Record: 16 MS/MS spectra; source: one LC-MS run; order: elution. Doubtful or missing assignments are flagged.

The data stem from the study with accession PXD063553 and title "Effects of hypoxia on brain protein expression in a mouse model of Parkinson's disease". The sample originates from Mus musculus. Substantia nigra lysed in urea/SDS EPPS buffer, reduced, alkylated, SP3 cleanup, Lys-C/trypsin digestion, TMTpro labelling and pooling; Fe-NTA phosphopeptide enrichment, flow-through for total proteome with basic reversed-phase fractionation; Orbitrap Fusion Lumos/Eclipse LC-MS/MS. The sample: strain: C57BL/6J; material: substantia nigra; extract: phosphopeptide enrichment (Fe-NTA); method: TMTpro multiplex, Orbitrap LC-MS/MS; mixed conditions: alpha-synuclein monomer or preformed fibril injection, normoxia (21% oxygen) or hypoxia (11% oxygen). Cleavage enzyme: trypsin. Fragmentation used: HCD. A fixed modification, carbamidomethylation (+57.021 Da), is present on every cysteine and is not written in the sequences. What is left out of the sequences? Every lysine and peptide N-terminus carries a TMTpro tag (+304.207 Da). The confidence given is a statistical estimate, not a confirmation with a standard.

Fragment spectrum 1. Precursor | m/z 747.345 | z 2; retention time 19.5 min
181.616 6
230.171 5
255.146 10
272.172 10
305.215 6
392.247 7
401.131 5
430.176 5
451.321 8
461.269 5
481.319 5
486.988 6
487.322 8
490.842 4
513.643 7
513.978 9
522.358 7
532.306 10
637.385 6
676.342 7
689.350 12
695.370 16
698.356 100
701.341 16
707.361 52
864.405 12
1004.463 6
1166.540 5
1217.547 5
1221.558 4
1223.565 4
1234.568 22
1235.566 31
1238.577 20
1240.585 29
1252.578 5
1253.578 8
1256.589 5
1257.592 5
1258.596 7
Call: SAS(ph)YPCATPR
Match probability: 80%
Lower-ranked matches: none of these (20%)
Fragment assignments: 255.146 (y2-NH3), 272.172 (y2), 305.215 (cleaved tag), 392.247 (b1), 430.176 (PCAT internal), 532.306 (b3-H3PO4), 695.370 (b4-H3PO4), 698.356 (precursor-H3PO4²⁺), 701.341 (y6), 864.405 (y7), 1004.463 (y9-H3PO4)

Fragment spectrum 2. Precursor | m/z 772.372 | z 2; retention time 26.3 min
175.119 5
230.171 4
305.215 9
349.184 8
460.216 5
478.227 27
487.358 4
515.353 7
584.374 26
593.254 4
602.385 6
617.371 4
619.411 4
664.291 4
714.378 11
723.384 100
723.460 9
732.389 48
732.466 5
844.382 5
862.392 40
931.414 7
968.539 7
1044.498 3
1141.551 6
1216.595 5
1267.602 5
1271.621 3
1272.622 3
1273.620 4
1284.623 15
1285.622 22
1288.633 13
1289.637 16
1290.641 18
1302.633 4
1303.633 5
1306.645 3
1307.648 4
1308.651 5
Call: PLS(ph)PTADESSR
Match probability: 98%
Molecular formula: C55[13C]7H104N15[15N]2O26P
Theoretical neutral mass: 1542.7252 Da
Share of listed intensity explained: 54%
Bonds covered: 7 of 10
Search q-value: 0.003
Fragment assignments: 175.119 (y1), 305.215 (cleaved tag), 349.184 (y3), 460.216 (y4-H2O), 478.227 (y4), 487.358 (a2), 515.353 (b2), 584.374 (b3-H3PO4), 593.254 (y5), 664.291 (y6), 723.384 (precursor-H3PO4²⁺), 844.382 (y8-H2O), 862.392 (y8), 931.414 (y9-H3PO4), 968.539 (b7-H3PO4), 1044.498 (y10-H3PO4)

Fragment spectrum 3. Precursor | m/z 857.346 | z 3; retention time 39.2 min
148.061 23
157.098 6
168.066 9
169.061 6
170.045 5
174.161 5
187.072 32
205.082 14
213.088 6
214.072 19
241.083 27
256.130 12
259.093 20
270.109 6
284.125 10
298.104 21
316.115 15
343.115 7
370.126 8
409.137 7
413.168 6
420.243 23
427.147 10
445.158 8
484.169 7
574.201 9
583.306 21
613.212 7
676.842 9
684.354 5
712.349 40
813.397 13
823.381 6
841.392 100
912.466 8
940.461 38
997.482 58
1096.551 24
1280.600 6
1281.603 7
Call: DYEEVGVDS(ph)VEGEGEEEGEE
Match probability: 90%
Molecular formula: C96[13C]7H154N21[15N]2O51P
Theoretical neutral mass: 2569.0077 Da
Share of listed intensity explained: 71%
Bonds covered: 8 of 19
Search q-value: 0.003
Fragment assignments: 148.061 (y1), 157.098 (VG internal), 169.061 (EG-H2O internal), 187.072 (EG internal), 259.093 (y2-H2O), 316.115 (y3-H2O), 420.243 (b1), 445.158 (y4-H2O), 574.201 (y5-H2O), 583.306 (b2), 684.354 (a3), 712.349 (b3), 813.397 (a4), 823.381 (b4-H2O), 841.392 (b4), 912.466 (a5), 940.461 (b5), 997.482 (b6), 1096.551 (b7), 1280.600 (b9-H3PO4), 1281.603 (b9-H3PO4 isotope)

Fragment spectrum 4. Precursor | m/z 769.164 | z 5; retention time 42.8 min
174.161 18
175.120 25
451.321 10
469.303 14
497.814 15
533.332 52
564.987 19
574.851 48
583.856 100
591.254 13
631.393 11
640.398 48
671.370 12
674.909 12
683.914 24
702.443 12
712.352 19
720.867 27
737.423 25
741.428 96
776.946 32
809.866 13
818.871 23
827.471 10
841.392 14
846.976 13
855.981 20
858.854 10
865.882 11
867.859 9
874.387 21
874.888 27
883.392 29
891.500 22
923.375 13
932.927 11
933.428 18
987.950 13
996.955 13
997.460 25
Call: unassigned

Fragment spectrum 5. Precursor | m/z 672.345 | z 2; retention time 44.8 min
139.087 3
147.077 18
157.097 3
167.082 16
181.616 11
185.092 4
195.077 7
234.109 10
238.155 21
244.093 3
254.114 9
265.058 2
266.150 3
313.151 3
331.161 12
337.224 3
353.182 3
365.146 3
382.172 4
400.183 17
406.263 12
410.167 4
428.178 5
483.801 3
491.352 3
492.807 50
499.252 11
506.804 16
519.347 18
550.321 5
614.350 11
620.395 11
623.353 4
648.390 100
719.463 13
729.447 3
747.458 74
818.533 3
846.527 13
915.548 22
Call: TLEVVS(ph)PSQ
Match probability: 99%
Molecular formula: C49[13C]7H96N11[15N]2O22P
Theoretical neutral mass: 1342.6706 Da
Share of listed intensity explained: 69%
Bonds covered: 8 of 8
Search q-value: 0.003
Fragment assignments: 147.077 (y1), 157.097 (PS-CO internal), 167.082 (PS-H2O internal), 185.092 (PS internal), 234.109 (y2), 265.058 (S(ph)P internal), 313.151 (y3-H2O), 331.161 (y3), 400.183 (y4-H3PO4), 406.263 (b1), 491.352 (a2), 499.252 (y5-H3PO4), 519.347 (b2), 620.395 (a3), 623.353 (precursor-H3PO4²⁺), 648.390 (b3), 719.463 (a4), 729.447 (b4-H2O), 747.458 (b4), 818.533 (a5), 846.527 (b5), 915.548 (b6-H3PO4)

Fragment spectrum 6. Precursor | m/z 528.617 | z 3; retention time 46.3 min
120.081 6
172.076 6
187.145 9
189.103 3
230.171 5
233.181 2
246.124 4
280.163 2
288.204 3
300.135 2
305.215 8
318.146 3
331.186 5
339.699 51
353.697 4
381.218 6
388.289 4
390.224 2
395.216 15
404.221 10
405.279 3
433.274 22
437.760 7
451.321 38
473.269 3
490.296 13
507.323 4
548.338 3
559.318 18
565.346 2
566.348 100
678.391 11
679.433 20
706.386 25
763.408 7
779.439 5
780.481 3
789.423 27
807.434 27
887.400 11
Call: QGS(ph)FTIDK
Match probability: 99%
Molecular formula: C55[13C]14H113N12[15N]4O23P
Theoretical neutral mass: 1582.8253 Da
Share of listed intensity explained: 60%
Bonds covered: 6 of 7
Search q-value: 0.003
Fragment assignments: 120.081 (imm(F)), 305.215 (cleaved tag), 405.279 (a1), 433.274 (b1), 451.321 (y1), 473.269 (b2-NH3), 490.296 (b2), 548.338 (y2-H2O), 559.318 (b3-H3PO4), 566.348 (y2), 679.433 (y3), 706.386 (b4-H3PO4), 780.481 (y4), 807.434 (b5-H3PO4), 887.400 (b5-H2O)

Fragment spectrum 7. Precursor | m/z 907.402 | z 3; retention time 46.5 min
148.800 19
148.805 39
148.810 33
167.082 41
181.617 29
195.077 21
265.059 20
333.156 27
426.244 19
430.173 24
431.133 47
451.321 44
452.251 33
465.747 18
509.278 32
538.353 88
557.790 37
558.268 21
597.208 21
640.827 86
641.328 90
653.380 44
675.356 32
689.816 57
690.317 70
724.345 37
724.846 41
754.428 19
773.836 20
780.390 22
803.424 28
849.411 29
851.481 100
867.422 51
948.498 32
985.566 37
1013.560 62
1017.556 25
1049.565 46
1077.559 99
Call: M(ox)GPSSSPIPS(ph)PS(ph)PS(ph)PTDSK
Match probability: 95%
Molecular formula: C94[13C]14H179N22[15N]4O46P3S
Theoretical neutral mass: 2719.1751 Da
Share of listed intensity explained: 48%
Bonds covered: 11 of 18
Fragment assignments: 265.059 (PS(ph) internal), 426.244 (y5²⁺), 451.321 (y1), 452.251 (b1), 509.278 (b2), 538.353 (y2), 558.268 (y7²⁺), 653.380 (y3), 754.428 (y4), 780.390 (b5), 803.424 (b6-CH4SO), 849.411 (b6-H2O), 851.481 (y5), 867.422 (b6), 1013.560 (b8-CH4SO), 1017.556 (y7-H3PO4), 1049.565 (a8), 1077.559 (b8)

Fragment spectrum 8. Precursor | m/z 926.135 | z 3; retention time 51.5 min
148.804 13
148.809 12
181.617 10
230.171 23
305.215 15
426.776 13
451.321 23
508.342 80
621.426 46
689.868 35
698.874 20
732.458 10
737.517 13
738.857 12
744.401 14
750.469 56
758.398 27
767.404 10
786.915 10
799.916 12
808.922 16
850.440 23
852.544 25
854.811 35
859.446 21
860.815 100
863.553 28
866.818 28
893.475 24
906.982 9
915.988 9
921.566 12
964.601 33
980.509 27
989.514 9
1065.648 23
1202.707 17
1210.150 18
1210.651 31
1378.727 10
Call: KDSCIS(ph)N(deam)HT(ph)TIEIGK
Match probability: 85%
Lower-ranked matches: KDS(ph)CIS(ph)NHTTIEIGK via the M+1 peak (5%)
Molecular formula: C94[13C]21H195N23[15N]6O42P2S
Theoretical neutral mass: 2775.3737 Da
Share of listed intensity explained: 44%
Bonds covered: 8 of 14
Fragment assignments (top candidate): 305.215 (cleaved tag), 426.776 (b2²⁺), 451.321 (y1), 508.342 (y2), 621.426 (y3), 698.874 (b7-H3PO4²⁺), 732.458 (y4-H2O), 737.517 (b1), 738.857 (b7-H2O²⁺), 750.469 (y4), 767.404 (b8-H3PO4²⁺), 852.544 (b2), 863.553 (y5), 893.475 (precursor-H3PO4³⁺), 921.566 (b3-H2O), 964.601 (y6)

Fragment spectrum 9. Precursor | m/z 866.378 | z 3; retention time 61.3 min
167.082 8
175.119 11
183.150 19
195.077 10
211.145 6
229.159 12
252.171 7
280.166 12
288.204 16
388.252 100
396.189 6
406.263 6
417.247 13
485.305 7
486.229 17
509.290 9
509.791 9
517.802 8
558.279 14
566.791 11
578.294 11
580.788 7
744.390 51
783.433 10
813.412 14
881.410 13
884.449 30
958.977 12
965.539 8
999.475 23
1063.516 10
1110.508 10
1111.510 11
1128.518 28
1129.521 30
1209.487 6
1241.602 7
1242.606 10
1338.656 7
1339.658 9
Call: T(ph)PPSNLS(ph)PIEDAS(ph)PTEELR
Match probability: 95%
Molecular formula: C95[13C]7H169N24[15N]2O46P3
Theoretical neutral mass: 2596.1073 Da
Share of listed intensity explained: 55%
Bonds covered: 6 of 18
Fragment assignments: 175.119 (y1), 183.150 (PI-CO internal), 211.145 (PI internal), 288.204 (y2), 396.189 (PPSN internal), 417.247 (y3), 485.305 (b2-H3PO4), 486.229 (b1), 744.390 (y6), 783.433 (b5-H3PO4), 813.412 (y7-H3PO4), 881.410 (b5), 884.449 (y8-H3PO4), 999.475 (y9-H3PO4), 1063.516 (b7-H3PO4), 1128.518 (y10-H3PO4), 1129.521 (y10-H3PO4 isotope), 1241.602 (y11-H3PO4), 1242.606 (y11-H3PO4 isotope), 1338.656 (y12-H3PO4), 1339.658 (y12-H3PO4 isotope)

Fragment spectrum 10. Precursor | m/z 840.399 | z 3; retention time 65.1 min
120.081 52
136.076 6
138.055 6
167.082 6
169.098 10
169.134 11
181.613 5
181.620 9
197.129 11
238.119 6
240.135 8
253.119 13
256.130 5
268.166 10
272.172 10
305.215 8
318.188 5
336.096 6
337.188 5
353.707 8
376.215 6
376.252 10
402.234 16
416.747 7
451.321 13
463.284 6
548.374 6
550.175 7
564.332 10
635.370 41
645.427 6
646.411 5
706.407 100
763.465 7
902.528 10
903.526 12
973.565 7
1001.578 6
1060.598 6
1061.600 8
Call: ASTAAPVASPAAPS(ph)PGSSGGGGFFS
Match probability: 60%
Lower-ranked matches: ASTAAPVASPAAPSPGSS(ph)GGGGFFS (15%); ASTAAPVASPAAPSPGS(ph)SGGGGFFS (15%)
The site of the modification is ambiguous.
Fragment assignments (top candidate): 120.081 (imm(F)), 169.098 (AP internal), 169.134 (PV-CO internal), 197.129 (PV internal), 238.119 (ASP-H2O internal), 240.135 (AAP internal), 253.119 (y2), 256.130 (ASP internal), 268.166 (APV internal), 305.215 (cleaved tag), 336.096 (APS(ph) internal), 337.188 (PAAP internal), 376.252 (b1), 463.284 (b2), 564.332 (b3), 635.370 (b4), 706.407 (b5), 902.528 (b7), 973.565 (b8), 1060.598 (b9), 1061.600 (b9 isotope)

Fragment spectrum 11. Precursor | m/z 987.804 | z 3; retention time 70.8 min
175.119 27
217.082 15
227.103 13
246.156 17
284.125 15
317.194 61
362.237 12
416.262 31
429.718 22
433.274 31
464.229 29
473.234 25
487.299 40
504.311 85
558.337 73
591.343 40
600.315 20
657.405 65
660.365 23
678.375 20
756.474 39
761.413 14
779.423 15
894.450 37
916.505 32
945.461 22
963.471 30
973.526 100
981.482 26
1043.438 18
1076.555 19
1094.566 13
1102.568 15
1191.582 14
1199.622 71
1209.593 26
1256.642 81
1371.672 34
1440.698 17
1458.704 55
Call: GAASSTDSLDTLS(ph)N(deam)GPEGCVVAAVAAR
Match probability: 90%
Molecular formula: C112[13C]7H199N32[15N]2O49PS
Theoretical neutral mass: 2960.3759 Da
Share of listed intensity explained: 87%
Bonds covered: 24 of 26
Fragment assignments: 175.119 (y1), 217.082 (TD internal), 227.103 (PE internal), 246.156 (y2), 284.125 (GPE internal), 317.194 (y3), 362.237 (b1), 416.262 (y4), 433.274 (b2), 487.299 (y5), 504.311 (b3), 558.337 (y6), 591.343 (b4), 600.315 (y12²⁺), 657.405 (y7), 660.365 (b5-H2O), 678.375 (b5), 756.474 (y8), 761.413 (b6-H2O), 779.423 (b6), 894.450 (b7), 916.505 (y9), 963.471 (b8-H2O), 973.526 (y10), 981.482 (b8), 1076.555 (b9-H2O), 1094.566 (b9), 1102.568 (y11), 1191.582 (b10-H2O), 1199.622 (y12), 1209.593 (b10), 1256.642 (y13), 1371.672 (y14), 1440.698 (y15-H3PO4)

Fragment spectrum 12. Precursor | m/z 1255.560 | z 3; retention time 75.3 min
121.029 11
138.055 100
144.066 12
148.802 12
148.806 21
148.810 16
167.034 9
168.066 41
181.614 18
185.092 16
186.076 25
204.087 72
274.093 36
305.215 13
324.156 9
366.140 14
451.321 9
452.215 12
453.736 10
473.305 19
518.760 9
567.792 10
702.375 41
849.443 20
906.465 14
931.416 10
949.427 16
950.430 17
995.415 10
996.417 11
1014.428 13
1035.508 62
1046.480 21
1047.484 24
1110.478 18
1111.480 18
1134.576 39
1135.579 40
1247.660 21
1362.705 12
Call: PAGGDFGEVLNSTANATSTMTTEPPPEQM(ox)TES(ph)P
Match probability: 30%
Lower-ranked matches: PAGGDFGEVLNSTANATS(ph)TMTTEPPPEQM(ox)TESP (15%); PAGGDFGEVLNS(ph)TANATSTMTTEPPPEQM(ox)TESP (10%); PAGGDFGEVLNSTANATSTMTTEPPPEQM(ox)T(ph)ESP (5%); none of these (40%)
The site of the modification is ambiguous.
Fragment assignments (top candidate): 185.092 (y2-H3PO4), 305.215 (cleaved tag), 324.156 (EPP internal), 452.215 (PPEQ internal), 473.305 (b2), 702.375 (b5), 849.443 (b6), 906.465 (b7), 1035.508 (b8), 1110.478 (y10-H3PO4), 1111.480 (y10-H3PO4 isotope), 1134.576 (b9), 1135.579 (b9 isotope), 1247.660 (b10)

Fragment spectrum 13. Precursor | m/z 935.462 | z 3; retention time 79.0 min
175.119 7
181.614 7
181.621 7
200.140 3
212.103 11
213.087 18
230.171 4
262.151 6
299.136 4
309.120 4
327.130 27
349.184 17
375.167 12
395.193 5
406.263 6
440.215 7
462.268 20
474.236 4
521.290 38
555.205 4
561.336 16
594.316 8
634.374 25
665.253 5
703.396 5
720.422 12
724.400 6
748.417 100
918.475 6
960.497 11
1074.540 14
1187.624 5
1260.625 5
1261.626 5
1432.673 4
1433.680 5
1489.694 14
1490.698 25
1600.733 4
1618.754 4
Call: TDLNPDNLQGGDD(-h2o)LDPNYVLSSR
Match probability: 40%
Lower-ranked matches: TDLNPDNLQGGDDLD(-h2o)PNYVLSSR (40%); none of these (20%)
The site of the modification is ambiguous.
Fragment assignments (top candidate): 175.119 (y1), 212.103 (NP internal), 213.087 (PD internal), 262.151 (y2), 327.130 (NPD internal), 349.184 (y3), 375.167 (PNY internal), 406.263 (b1), 440.215 (DLNP internal), 462.268 (y4), 474.236 (PNYV internal), 521.290 (b2), 561.336 (y5), 634.374 (b3), 720.422 (a4), 724.400 (y6), 748.417 (b4), 918.475 (y8-NH3), 960.497 (b6), 1074.540 (b7), 1187.624 (b8), 1260.625 (y11), 1261.626 (y11 isotope), 1432.673 (y13), 1433.680 (y13 isotope), 1489.694 (y14), 1490.698 (y14 isotope), 1600.733 (y15-NH3)

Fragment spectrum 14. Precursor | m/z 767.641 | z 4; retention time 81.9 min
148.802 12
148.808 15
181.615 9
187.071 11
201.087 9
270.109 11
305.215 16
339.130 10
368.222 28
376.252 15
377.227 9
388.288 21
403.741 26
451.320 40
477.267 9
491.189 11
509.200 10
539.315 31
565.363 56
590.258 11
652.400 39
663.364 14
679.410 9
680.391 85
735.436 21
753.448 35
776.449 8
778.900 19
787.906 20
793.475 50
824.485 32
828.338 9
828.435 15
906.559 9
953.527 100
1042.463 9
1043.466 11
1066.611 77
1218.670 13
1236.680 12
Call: AYLTAELST(ph)PDGSVADGEILDNK
Match probability: 60%
Lower-ranked matches: AYLTAELSTPDGS(ph)VADGEILDNK (20%); AYLTAELS(ph)TPDGSVADGEILDNK (20%)
The site of the modification is ambiguous.
Fragment assignments (top candidate): 187.071 (AD internal), 201.087 (AE internal), 270.109 (PDG internal), 305.215 (cleaved tag), 376.252 (b1), 451.320 (y1), 539.315 (b2), 565.363 (y2), 652.400 (b3), 663.364 (y3-NH3), 680.391 (y3), 735.436 (b4-H2O), 753.448 (b4), 776.449 (y4-NH3), 793.475 (y4), 824.485 (b5), 906.559 (y5), 953.527 (b6), 1066.611 (b7), 1236.680 (b9-H3PO4)

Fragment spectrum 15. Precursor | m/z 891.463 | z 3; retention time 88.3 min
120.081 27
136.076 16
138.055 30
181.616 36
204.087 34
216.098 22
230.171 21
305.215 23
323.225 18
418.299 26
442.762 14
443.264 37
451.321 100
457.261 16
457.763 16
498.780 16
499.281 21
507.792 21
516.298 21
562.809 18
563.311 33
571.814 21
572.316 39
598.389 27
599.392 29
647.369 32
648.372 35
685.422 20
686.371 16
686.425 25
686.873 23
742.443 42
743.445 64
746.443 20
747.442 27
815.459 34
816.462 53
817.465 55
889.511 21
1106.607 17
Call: LGGDVS(ph)PTQIDVSQFGSFK via the M+2 peak
Match probability: 95%
Molecular formula: C104[13C]14H187N24[15N]4O39P
Theoretical neutral mass: 2669.3599 Da
Share of listed intensity explained: 56%
Bonds covered: 8 of 18
Fragment assignments: 120.081 (imm(F)), 305.215 (cleaved tag), 418.299 (b1), 451.321 (y1), 598.389 (y2), 599.392 (y2 isotope), 647.369 (b4), 648.372 (b4 isotope), 685.422 (y3), 686.425 (y3 isotope), 742.443 (y4), 743.445 (y4 isotope), 746.443 (b5), 747.442 (b5 isotope), 815.459 (b6-H3PO4), 816.462 (b6-H3PO4 isotope), 817.465 (b6-H3PO4 2nd isotope), 889.511 (y5)

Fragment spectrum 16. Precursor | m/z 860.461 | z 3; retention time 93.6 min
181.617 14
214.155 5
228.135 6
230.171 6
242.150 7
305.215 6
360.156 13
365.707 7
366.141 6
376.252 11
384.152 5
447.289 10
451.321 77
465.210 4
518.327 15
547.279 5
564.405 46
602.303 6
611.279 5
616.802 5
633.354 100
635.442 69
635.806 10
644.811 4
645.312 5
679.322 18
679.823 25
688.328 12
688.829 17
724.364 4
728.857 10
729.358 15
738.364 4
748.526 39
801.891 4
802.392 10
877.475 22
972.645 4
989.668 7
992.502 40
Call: AAADPFDTS(ph)SGSVQLIAIK
Match probability: 35%
Lower-ranked matches: AAADPFDTSS(ph)GSVQLIAIK (35%); AAADPFDTSSGS(ph)VQLIAIK (25%)
The site of the modification is ambiguous.
Fragment assignments (top candidate): 214.155 (QL-CO internal), 228.135 (VQ internal), 242.150 (QL internal), 305.215 (cleaved tag), 360.156 (DPF internal), 376.252 (b1), 447.289 (b2), 451.321 (y1), 518.327 (b3), 564.405 (y2), 633.354 (b4), 635.442 (y3), 748.526 (y4), 877.475 (b6), 972.645 (y6-NH3), 989.668 (y6), 992.502 (b7)